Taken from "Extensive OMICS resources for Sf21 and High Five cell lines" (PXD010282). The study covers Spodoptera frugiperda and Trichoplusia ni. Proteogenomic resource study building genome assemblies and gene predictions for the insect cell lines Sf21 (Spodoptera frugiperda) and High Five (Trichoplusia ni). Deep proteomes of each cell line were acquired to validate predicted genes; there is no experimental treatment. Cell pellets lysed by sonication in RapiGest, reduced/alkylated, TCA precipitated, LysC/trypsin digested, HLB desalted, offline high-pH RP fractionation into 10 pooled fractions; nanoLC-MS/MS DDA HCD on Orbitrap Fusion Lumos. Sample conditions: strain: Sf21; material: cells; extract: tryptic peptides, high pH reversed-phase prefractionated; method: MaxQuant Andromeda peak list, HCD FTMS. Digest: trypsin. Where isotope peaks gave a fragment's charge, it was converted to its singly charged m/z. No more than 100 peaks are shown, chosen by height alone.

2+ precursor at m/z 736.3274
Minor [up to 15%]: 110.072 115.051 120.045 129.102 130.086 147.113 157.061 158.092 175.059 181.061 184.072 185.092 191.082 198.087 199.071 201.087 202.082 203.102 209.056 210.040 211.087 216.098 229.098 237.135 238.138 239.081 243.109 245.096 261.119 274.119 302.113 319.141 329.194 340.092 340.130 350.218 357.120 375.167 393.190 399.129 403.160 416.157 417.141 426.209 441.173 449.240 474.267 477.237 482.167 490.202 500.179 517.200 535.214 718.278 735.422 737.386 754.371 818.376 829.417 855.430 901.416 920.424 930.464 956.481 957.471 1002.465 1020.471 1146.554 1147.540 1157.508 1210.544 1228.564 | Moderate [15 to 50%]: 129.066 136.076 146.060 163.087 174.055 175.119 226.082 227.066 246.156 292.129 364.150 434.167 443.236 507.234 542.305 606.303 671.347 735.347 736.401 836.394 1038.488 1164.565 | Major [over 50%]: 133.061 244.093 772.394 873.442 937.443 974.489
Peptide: DQW(kyn)TTTEVNM(ox)AR, 90%
Chemical formula: C59H94N18O24S; Calculated monoisotopic mass: 1470.6409 Da; Precursor mass error: -0.4 ppm; Share of listed intensity explained: 58%; Bonds covered: 9 of 11; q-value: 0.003; Neutral mass: 1470.640 Da; Order taken from the database: D1-Q2, T6-E7
Ions assigned: b2 (244.09), y8-CH4SO (873.44), y9-CH4SO (974.49), y8 (937.44), y7-CH4SO (772.39), y9 (1038.49), y7 (836.39), y10-CH4SO (1164.57), b2-NH3 (227.07), b2-H2O (226.08), y1 (175.12), y5 (606.30), y4 (507.23), y5-CH4SO (542.31), y6-CH4SO (671.35), y4-CH4SO (443.24), b3 (434.17), y2 (246.16), y10 (1228.56), a2 (216.10), b3-NH3 (417.14), b4-H2O (517.20), b2+i (245.10), b4 (535.21), y10-H2O (1210.54), y3 (393.19), y9-H2O (1020.47), y1-NH3 (158.09), y3-CH4SO (329.19), y7-H2O (818.38), b3-H2O (416.16)